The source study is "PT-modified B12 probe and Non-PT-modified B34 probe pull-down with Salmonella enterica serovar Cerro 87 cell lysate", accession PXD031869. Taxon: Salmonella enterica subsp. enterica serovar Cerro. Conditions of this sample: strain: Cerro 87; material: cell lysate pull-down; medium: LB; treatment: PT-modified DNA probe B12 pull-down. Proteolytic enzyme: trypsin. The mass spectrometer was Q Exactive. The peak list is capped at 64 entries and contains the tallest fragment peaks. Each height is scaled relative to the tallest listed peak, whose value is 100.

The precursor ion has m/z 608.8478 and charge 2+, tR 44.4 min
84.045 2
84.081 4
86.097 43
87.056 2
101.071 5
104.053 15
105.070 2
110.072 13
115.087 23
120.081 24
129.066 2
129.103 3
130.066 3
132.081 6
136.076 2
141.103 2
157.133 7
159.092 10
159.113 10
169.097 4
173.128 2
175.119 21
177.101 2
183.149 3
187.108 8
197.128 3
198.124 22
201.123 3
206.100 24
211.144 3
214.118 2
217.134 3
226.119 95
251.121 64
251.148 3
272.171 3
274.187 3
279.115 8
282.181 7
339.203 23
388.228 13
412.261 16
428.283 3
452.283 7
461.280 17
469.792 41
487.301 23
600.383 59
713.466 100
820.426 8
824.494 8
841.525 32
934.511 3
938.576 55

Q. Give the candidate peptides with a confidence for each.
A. MFPQILVNVR
Chance of being right: 0.99
Next best: none

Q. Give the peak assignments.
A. y6 = 713.466 | int. PQ = 226.119 | a2 = 251.121 | y5 = 600.383 | y8 = 938.576 | imm L/I = 86.097 | y8²⁺ = 469.792 | y7 = 841.525 | imm F = 120.081 | int. PQI = 339.203 | y4 = 487.301 | int. PQ-CO = 198.124 | y1 = 175.119 | y8-NH3²⁺ = 461.280 | imm M = 104.053 | y3 = 388.228 | b2 = 279.115 | y7-NH3 = 824.494 | int. PQIL = 452.283 | imm Q = 101.071 | y2 = 274.187 | imm Q-NH3 = 84.045 | int. VN = 214.118 | imm N = 87.056

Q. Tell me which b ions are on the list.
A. b2.

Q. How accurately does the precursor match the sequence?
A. theoretical_mz=608.8472; error=+1.0 ppm.

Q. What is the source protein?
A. Phosphoglucosamine mutase (glmM, Q7CPP9, Salmonella typhimurium), residues 368 to 377; the same sequence is also encoded elsewhere (other genes: 1).